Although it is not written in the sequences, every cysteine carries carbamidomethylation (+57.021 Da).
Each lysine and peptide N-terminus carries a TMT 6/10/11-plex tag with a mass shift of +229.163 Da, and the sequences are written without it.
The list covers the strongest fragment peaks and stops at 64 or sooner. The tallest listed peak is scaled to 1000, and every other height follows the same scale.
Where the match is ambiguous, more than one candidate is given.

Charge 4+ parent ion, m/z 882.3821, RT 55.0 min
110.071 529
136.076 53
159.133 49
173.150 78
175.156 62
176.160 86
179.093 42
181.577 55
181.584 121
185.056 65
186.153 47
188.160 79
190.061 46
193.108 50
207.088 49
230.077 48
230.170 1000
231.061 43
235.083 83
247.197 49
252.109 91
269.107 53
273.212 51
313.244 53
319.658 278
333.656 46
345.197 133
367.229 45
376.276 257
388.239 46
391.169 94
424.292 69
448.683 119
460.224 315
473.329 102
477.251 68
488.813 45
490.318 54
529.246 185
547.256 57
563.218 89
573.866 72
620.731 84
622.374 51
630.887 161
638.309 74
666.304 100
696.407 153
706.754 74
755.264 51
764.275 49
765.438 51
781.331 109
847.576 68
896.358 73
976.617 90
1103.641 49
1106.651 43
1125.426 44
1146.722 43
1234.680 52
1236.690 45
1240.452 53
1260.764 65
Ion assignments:
y1 +K	376.28
y3 +NK	847.58
y3(2+)	424.29
y4 +E	976.62
y4(2+)	488.81
y6 +GI	1146.72
y6(2+)	573.87
y7 +N	1260.76
y7(2+)	630.89
y8(2+) +M	696.41
b1 +D	345.20
b2 +D	460.22
b4 +S(+79.97)H	764.28
y7-17(2+)	622.37
b3-98	529.25
b4-98	666.30
b4-98(2+)	333.66
b5-98	781.33
b5-98(2+)	391.17
b6-98	896.36
b6-98(2+)	448.68
b8-98	1125.43
b8-98(2+)	563.22
b9-98	1240.45
b9-98(2+)	620.73
b11-98(2+)	706.75
internal DN	230.08
internal DD	231.06
internal NH	252.11
internal HM	269.11
Imm-H	110.07
intact tag	230.17
Shortlist:
1. DDS(+79.97)HDDNDDGDNMENHMNGIENKK [near certain]
Precursor mass error: -0.7 ppm
Intensity explained: 67%
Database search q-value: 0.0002
Source protein: U5 small nuclear ribonucleoprotein component, putative (PF3D7_1003800, Q8IJZ9)
Location: 923-946
Organism: Plasmodium falciparum
Neutral mass: 3525.499 Da
Residues whose order the peaks leave open: S3-H4, D5-H16, G19-I20, N22-K23

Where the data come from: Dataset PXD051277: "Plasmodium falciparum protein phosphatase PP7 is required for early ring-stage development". Organism of origin: Plasmodium falciparum 3D7. Recorded for this sample: strain: 3D7 DiCre PP7-HA:loxP; material: schizonts (saponin-lysed parasite pellet); medium: RPMI 1640 with Albumax II in human erythrocytes; extract: SMOAC phosphopeptide enrichment, basic reversed-phase fractionation; tmt channels: vehicle (DMSO) vs rapamycin-induced PP7 disruption, 5 each; fraction: fraction 4. Proteins were digested with trypsin. Setup: Orbitrap Eclipse, HCD.